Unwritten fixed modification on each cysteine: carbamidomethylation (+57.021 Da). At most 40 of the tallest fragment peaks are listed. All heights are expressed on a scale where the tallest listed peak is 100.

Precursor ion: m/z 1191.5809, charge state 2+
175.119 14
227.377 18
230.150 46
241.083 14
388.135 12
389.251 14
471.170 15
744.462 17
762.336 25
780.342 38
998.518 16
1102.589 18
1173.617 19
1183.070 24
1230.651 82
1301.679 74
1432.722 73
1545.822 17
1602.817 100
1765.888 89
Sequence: EEETKYGLMAGAGWDILETLR
Confidence: 0.99
Other candidates: none close
Modified residues: none | Chemical formula: C105H164N26O35S | Intensity explained: 95% | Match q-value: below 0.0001 | Source protein: DUF1302 domain-containing protein (MXAN_2659, Q1D8Z5) | Organism: Myxococcus xanthus | Precursor neutral mass: 2381.147 Da | Order taken from the database: T4-K5, G13-W14, I16-E18, T19-L20
Fragment assignments: 175.12 = y1 | 389.25 = y3 | 744.46 = y6 | 1102.59 = y9 | 1173.62 = y10 | 1230.65 = y11 | 1301.68 = y12 | 1432.72 = y13 | 1545.82 = y14 | 1602.82 = y15 | 1765.89 = y16 | 388.14 = b3 | 780.34 = b6 | 762.34 = b14^2 | 241.08 = b2-H2O | 471.17 = b4-H2O | 1183.07 = p-NH3^2 | 230.15 = internal TK

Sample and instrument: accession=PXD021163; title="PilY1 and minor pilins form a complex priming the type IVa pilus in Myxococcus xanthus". Derived from Myxococcus xanthus DK 1622. Proteins were cut into peptides with trypsin. The peptides were measured on Q Exactive.